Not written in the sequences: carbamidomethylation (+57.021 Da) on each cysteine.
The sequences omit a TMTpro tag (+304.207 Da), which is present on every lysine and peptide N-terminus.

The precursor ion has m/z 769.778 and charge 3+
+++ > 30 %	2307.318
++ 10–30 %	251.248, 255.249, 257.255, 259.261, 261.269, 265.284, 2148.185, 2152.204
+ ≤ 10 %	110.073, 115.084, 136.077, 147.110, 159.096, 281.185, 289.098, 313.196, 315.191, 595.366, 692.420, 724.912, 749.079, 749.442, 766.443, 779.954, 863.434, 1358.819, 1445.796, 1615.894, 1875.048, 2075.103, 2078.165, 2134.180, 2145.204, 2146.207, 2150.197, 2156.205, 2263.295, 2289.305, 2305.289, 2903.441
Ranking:
* SQQVRPASTVSLGPSGK | probable, 90%
Elemental formula: C87[13C]14H173N25[15N]4O31
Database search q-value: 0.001
Residues whose order the peaks leave open: S1-S11, S15-K17
Fragment matches: {"2307.318": "precursor", "1445.796": "b11", "749.442": "y5", "1615.894": "b13", "692.420": "y4", "595.366": "y3"}

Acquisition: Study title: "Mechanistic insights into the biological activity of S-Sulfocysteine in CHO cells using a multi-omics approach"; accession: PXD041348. The sample was taken from Cricetulus griseus. Conditions of this sample: run type: fraction series; strain: CHO-K1 GS; material: cells; extract: tryptic peptides, high pH reversed-phase fraction; fraction: fraction 4. Proteins were cut into peptides with trypsin. The mass spectrometer used for acquisition was timsTOF Pro.